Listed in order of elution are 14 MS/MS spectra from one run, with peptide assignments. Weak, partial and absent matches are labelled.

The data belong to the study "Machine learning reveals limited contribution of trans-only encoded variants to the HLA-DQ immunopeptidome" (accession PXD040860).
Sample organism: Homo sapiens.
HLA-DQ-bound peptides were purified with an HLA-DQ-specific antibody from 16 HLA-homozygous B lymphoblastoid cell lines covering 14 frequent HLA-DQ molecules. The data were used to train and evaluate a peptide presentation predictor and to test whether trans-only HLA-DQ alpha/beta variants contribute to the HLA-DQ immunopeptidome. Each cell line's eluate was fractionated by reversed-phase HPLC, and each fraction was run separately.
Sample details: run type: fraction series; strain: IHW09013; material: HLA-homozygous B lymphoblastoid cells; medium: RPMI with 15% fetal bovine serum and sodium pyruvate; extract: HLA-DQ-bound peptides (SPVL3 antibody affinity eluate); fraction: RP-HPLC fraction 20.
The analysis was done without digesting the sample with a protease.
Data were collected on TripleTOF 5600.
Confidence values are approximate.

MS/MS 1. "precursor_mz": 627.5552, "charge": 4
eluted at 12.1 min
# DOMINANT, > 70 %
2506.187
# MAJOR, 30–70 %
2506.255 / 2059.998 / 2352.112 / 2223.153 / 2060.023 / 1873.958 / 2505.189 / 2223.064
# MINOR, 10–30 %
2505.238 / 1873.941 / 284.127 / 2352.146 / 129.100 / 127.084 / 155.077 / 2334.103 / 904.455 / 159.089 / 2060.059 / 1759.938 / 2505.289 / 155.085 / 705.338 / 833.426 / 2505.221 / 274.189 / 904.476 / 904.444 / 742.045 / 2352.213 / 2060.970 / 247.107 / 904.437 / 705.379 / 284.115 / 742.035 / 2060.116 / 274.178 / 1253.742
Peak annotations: y2 274.189, y6 705.338, y7 833.426, y8 904.444, y15 1759.938, y17 2060.970, y18(3+) 742.035, b2 155.085, b3 284.127, a2 127.084, Imm-W 159.089
Top candidate: GPEYWDQETRNVKAQSQTDRV - 0.90
Mods: none | Error: +3.2 ppm

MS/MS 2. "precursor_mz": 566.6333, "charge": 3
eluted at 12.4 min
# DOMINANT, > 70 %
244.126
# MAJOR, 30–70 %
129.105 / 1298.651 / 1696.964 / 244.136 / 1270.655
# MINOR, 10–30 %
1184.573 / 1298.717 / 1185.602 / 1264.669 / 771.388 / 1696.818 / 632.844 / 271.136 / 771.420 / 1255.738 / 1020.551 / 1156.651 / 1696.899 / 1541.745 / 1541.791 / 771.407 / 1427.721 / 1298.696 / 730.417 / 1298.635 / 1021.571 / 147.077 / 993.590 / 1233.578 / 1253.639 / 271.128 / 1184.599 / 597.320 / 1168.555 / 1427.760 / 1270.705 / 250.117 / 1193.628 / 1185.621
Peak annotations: y1 147.077, y2 244.126, y10 1193.628, y10(2+) 597.320, y11 1264.669, y11(2+) 632.844, y12 1427.721, y13 1541.791, y13(2+) 771.388, b3 271.136, a2 129.105
Top candidate: GVNYASITRNQHIPQ - 0.90
Mods: none | Error: +8.0 ppm

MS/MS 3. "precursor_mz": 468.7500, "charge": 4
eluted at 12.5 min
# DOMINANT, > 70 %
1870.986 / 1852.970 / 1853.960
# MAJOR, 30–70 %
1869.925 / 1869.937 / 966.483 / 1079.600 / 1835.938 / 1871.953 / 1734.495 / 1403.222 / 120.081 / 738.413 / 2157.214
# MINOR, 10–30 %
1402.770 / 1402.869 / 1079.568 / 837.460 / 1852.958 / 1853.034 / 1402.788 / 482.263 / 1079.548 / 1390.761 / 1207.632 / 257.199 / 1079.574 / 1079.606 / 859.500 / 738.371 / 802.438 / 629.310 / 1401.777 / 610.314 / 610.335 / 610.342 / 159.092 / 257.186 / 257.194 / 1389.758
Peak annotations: y5 610.335, y6 738.371, y7 837.460, y8 966.483, y9 1079.574, y10 1207.632, b11 1390.761, b13(2+) 802.438, p 1871.953, Imm-F 120.081
Top candidate: QFKNFQIEVQKGRYS - 0.99
Mods: none | Error: +1.0 ppm

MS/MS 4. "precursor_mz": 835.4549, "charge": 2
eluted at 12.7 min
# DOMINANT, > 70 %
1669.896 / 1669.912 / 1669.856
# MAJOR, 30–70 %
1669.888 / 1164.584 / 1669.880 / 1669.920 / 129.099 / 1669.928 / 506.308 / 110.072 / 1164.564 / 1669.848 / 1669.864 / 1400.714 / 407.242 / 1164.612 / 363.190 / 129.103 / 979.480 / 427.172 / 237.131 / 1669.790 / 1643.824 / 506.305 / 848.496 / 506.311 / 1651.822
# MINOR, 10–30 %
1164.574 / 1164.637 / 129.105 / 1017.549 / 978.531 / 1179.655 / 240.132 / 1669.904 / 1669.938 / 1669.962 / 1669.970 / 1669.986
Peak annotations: y3 363.190, y9 978.531, y10 1164.584, y12 1400.714, b4 407.242, b5 506.308, b8 848.496, b11 1179.655, a2 129.103, p 1669.904, Imm-H 110.072
Top candidate: GVLHVWGVTTEKSKE - 0.99
Mods: none | Error: +7.0 ppm

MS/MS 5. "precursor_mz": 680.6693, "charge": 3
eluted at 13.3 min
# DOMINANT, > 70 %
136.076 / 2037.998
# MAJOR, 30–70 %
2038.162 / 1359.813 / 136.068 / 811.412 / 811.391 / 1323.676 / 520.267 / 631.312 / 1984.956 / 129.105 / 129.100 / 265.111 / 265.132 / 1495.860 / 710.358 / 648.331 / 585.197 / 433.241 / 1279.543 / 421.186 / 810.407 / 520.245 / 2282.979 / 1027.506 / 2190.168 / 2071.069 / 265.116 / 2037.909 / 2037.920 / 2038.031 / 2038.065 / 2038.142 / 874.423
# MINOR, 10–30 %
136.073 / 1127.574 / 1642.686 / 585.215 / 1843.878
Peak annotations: y4 433.241, y5 520.267, y6 648.331, y7 811.391, y11 1279.543, y14(2+) 810.407, y15(2+) 874.423, b3 421.186, b4 520.245, b8 1027.506, y6-NH3 631.312, a2 265.116, Imm-Y 136.076
Top candidate: YEQVIKYCTTYQSKGQT - 0.99
Mods: none | Error: +9.3 ppm

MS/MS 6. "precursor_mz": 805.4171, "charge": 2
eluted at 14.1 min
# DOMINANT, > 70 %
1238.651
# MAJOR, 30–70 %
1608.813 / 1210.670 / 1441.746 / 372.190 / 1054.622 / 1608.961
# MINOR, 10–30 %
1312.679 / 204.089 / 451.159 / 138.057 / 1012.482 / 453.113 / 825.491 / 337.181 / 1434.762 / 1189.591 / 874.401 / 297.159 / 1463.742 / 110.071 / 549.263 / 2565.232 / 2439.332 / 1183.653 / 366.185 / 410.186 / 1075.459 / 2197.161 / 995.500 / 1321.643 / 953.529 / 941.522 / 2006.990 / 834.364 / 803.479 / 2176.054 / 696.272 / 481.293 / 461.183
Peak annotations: y5 372.190, y9 825.491, y10 953.529, y11 1054.622, y12 1183.653, y13 1312.679, y14 1441.746, b9 1012.482, b11 1238.651, b14 1463.742, internal PAGA 297.159
Top candidate: APEEETQARLLPAGAG - 0.99
Mods: none | Error: +5.5 ppm

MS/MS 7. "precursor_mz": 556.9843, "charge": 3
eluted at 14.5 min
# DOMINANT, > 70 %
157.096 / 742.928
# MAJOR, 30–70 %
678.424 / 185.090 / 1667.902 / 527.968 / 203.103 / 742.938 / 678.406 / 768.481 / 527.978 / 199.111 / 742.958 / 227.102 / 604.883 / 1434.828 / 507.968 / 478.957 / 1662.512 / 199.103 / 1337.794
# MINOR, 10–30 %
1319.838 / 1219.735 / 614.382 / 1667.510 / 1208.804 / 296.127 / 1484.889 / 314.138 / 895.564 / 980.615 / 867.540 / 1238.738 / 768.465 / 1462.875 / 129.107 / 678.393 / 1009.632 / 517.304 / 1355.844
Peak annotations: y11(2+) 614.382, y13 1355.844, y13(2+) 678.406, y14 1484.889, y14(2+) 742.928, y15(3+) 527.978, b2 185.090, b3 314.138, y13-H2O 1337.794, b3-H2O 296.127, a2 157.096
Top candidate: SPEGAGALLRKQELVT - 0.60; or another sequence or form - 0.40

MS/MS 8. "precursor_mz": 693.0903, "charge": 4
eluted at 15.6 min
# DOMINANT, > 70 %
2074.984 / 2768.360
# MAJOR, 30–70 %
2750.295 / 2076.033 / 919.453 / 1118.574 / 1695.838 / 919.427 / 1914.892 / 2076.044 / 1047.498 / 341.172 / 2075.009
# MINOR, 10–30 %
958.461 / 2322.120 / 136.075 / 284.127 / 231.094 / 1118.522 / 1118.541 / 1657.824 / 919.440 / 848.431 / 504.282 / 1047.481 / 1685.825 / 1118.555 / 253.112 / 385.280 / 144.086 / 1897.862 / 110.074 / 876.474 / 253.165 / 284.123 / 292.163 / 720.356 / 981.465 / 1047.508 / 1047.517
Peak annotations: y4 504.282, y6 720.356, y7 848.431, y8 919.453, y9 1047.508, y10 1118.541, y15(2+) 876.474, b3 284.123, Imm-Y 136.075
Top candidate: GPEYWDRNTQIYKAQAQTDRESL - 0.90
Mods: none | Error: +6.0 ppm

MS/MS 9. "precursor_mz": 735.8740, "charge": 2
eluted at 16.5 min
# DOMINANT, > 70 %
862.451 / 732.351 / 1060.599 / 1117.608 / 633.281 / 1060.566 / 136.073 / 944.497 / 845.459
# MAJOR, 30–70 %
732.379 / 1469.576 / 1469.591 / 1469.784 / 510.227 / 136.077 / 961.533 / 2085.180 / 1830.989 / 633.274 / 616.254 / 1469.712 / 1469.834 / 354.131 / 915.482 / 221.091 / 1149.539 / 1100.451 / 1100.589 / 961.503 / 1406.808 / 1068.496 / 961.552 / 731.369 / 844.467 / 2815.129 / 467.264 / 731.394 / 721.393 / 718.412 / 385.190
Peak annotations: y3 354.131, y5 510.227, b8 862.451, b9 961.533, b10 1060.599, b11 1117.608, b6-NH3 633.274, b7-H2O 731.369, b7-NH3 732.351, b8-H2O 844.467, b8-NH3 845.459, b9-NH3 944.497, b11-NH3 1100.589, internal GY 221.091, Imm-Y 136.077
Top candidate: QNVNHGVLVVGYGD - 0.90
Mods: none | Error: +4.9 ppm

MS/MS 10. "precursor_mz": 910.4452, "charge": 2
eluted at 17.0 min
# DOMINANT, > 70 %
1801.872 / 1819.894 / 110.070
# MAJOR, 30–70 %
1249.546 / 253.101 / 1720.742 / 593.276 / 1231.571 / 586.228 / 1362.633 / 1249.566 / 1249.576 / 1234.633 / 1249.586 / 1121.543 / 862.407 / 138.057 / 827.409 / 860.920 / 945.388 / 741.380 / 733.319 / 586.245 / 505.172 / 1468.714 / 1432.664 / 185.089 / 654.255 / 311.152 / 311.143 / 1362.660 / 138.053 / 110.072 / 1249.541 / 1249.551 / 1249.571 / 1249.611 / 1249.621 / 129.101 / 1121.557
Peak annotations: y5 586.245, y7 862.407, y11 1249.566, y12 1362.660, y16 1720.742, y16(2+) 860.920, b11 1121.543, b12 1234.633, y2-NH3 253.101, y11-H2O 1231.571, y13-NH3 1432.664, p 1819.894, Imm-H 110.072
Top candidate: VPSSSLGTQTYICNVNH - 0.90
Mods: none | Error: +10.3 ppm

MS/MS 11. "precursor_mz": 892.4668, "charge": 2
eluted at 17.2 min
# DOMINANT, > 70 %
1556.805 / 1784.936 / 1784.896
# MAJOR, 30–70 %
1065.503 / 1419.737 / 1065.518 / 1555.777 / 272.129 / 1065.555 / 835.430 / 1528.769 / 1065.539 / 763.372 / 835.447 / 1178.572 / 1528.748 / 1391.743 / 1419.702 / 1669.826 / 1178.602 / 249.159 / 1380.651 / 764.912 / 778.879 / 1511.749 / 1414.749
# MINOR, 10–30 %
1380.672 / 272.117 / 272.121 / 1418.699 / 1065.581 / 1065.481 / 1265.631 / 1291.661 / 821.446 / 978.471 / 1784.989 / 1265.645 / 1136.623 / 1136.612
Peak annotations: y9 1065.581, y10 1136.612, b3 272.121, b13 1418.699, b14 1555.777, b13 isotope 1419.702
Top candidate: VDGVNYASITRNQHIP - 0.90
Mods: none | Error: +9.9 ppm

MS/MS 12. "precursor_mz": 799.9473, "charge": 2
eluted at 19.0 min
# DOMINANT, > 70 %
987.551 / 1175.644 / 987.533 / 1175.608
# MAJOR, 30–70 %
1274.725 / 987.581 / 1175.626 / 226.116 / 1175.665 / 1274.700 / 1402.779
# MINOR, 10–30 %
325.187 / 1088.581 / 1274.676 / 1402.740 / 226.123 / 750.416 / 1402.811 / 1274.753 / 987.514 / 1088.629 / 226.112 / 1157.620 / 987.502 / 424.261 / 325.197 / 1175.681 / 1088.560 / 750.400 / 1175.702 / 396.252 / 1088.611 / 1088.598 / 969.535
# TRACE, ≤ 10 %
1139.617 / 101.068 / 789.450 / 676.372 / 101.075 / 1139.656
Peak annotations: y6 676.372, y7 789.450, y9 987.551, y10 1088.598, y11 1175.626, y12 1274.700, y13 1402.740, y14(2+) 750.400, b3 325.187, b4 424.261, y9-H2O 969.535, y11-H2O 1157.620
Top candidate: VPQVSTPTLVEVSRS - 0.99
Mods: none | Error: +7.8 ppm

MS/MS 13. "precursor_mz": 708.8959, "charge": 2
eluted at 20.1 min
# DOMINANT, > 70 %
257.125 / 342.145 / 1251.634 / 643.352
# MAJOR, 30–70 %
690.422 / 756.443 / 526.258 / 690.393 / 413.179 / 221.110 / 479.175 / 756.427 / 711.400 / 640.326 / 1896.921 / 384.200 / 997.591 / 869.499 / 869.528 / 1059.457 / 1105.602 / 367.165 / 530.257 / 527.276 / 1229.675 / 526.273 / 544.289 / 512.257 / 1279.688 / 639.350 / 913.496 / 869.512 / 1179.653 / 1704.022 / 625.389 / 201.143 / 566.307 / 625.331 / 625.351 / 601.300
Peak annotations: y2 221.110, b7 643.352, b8 756.427, b9 869.512, b10 997.591, y5-H2O 530.257, b7-H2O 625.331, b12-NH3 1179.653, b13-H2O 1279.688
Top candidate: LVSNSAALIQQATT - 0.90
Mods: none | Error: +10.7 ppm

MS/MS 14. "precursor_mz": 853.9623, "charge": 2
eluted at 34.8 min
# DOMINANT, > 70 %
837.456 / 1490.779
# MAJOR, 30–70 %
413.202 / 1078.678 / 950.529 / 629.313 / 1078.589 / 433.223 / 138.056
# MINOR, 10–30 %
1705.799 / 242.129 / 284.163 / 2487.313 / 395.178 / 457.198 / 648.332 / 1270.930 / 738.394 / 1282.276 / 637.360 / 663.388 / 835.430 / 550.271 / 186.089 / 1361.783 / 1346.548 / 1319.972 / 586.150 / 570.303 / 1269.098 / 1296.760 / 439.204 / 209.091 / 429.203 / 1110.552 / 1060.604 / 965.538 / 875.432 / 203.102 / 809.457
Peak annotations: y6 629.313, b6 570.303, b8 738.394, b9 837.456, b10 950.529, b11 1078.589, b14 1361.783, b15 1490.779, b11-H2O 1060.604, a9 809.457, internal PSV 284.163, internal PSVE 413.202
Top candidate: LPGSSQPAVLQPSVEPT - 0.90
Mods: none | Error: +12.5 ppm